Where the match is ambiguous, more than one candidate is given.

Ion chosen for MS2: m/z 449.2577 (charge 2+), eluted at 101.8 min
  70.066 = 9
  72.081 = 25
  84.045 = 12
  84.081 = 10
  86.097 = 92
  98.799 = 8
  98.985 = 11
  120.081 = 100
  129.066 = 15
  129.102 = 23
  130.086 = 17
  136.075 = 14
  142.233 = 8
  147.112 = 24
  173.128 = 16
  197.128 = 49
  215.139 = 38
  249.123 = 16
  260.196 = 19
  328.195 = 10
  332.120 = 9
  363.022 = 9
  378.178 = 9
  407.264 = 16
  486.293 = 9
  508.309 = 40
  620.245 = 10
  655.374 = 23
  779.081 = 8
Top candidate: EIFTFLK [very strong]
PTMs: none; Monoisotopic mass: 896.5008 Da; Precursor mass error: +0.1 ppm; Bonds covered: 5 of 6; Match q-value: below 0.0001; Protein: TetR family transcriptional regulator (BATR1942_15185, A0ABM5M1F8); Species: Bacillus atrophaeus
Fragment matches:
120.081  imm. F
86.097  imm. L/I
508.309  y4
215.139  a2
147.112  y1
129.102  y1-H2O
655.374  y5
260.196  y2
130.086  y1-NH3
407.264  y3
249.123  internal FT
84.045  imm. E-H2O
84.081  imm. K-NH3
328.195  y5^2

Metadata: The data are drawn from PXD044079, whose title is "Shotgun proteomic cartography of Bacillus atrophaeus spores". Biological source: Bacillus atrophaeus ATCC 9372. Recorded for this sample: strain: ATCC 9372; material: spores; extract: SDS-PAGE single band, trypsin digest. The protein sample was treated with trypsin for digestion. Source instrument: Q Exactive HF.